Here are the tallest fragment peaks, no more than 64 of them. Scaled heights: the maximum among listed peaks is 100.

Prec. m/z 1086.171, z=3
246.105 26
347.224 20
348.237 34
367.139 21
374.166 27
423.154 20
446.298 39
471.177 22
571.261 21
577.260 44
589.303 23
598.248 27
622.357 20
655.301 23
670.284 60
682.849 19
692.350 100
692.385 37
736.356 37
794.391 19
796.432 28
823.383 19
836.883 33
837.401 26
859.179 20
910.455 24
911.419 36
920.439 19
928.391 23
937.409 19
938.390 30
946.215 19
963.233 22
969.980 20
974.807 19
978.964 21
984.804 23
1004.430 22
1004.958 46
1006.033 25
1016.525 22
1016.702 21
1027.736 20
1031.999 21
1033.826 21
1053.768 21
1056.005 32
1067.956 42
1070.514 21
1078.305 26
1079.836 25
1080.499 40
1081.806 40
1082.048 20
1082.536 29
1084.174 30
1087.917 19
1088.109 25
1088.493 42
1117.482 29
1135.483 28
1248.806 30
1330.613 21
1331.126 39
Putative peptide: GYDYVASQNHIPYYDSPYVNDPHDVSIK
Certainty: strong, 90%
Theoretical neutral mass: 3255.4785 Da; Explained intensity: 22%; Bond coverage: 7 of 27; Observed mass: 3255.491 Da
Peak identities:
* 692.350 = y12^2
* 1004.958 = y17^2
* 1080.499 = parent-17^3
* 446.298 = y4
* 1117.482 = b10-18
* 1135.483 = b10
* 598.248 = b5
* 910.455 = y8
* 928.391 = b16-18^2
* 347.224 = y3
* 937.409 = b16^2

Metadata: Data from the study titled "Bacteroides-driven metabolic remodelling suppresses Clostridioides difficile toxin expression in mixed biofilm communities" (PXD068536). Source species: Phocaeicola dorei CL02T00C15. The study asks how Bacteroides species change Clostridioides difficile toxin expression in mixed biofilms. Proteomics compares Phocaeicola (Bacteroides) dorei biofilms grown alone with biofilms co-cultured with C. difficile, three biological replicates each. The sample: strain: CL02T00C15; medium: SAB+ broth. Enzyme used for proteolysis: trypsin. The peptides were measured on timsTOF Pro.